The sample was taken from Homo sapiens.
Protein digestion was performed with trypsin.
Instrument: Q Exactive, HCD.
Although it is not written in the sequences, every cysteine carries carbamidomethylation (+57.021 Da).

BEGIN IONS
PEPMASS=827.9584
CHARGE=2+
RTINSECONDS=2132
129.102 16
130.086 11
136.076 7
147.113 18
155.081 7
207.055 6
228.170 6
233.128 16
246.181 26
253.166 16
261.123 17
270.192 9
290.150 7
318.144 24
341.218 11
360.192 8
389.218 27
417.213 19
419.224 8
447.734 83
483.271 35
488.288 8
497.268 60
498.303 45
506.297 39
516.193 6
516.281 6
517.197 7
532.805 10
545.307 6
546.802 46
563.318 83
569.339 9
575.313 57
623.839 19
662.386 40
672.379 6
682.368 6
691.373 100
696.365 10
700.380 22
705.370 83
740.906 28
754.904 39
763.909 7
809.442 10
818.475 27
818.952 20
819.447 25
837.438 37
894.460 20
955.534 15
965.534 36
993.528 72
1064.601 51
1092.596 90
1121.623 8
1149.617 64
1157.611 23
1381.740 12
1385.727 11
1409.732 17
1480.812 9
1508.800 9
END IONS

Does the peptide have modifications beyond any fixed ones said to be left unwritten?
Nope.

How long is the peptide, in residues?
Number of residues: 15.

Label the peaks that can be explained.
147.113: y1
246.181: y2
506.297: y4
563.318: y5
662.386: y6
818.475: y8
955.534: y9
1157.611: y11
1385.727: y13
270.192: b2
498.303: b4
569.339: b5
700.380: b6
837.438: b7
419.224: b7^2
894.460: b8
447.734: b8^2
993.528: b9
497.268: b9^2
1092.596: b10
546.802: b10^2
1149.617: b11
575.313: b11^2
623.839: b12^2
1409.732: b13
705.370: b13^2
1508.800: b14
754.904: b14^2
129.102: y1-H2O
130.086: y1-NH3
228.170: y2-H2O
488.288: y4-H2O
253.166: b2-NH3
682.368: b6-H2O
696.365: b13-H2O^2
809.442: a7
965.534: a9
1064.601: a10
1121.623: a11
1381.740: a13
1480.812: a14
818.952: parent-H2O^2
819.447: parent-NH3^2
155.081: int(GP)
233.128: int(PY-CO)
261.123: int(PY)
318.144: int(GPY)
360.192: int(PYV)
417.213: int(VGPY)
136.076: immonium Y

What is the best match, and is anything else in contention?
IRIDAMHGVVGPYVK (0.99)

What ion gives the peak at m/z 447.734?
The peak at m/z 447.734 is the ion b8^2, which here means the first 8 residues (IRIDAMHG), charge 2+.

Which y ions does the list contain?
y1, y2, y4, y5, y6, y8, y9, y11 and y13.

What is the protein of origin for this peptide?
Phosphoglucomutase-1 (PGM1, P36871), residues 220 to 234.

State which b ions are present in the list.
b2, b4, b5, b6, b7, b8, b9, b10, b11, b12, b13 and b14.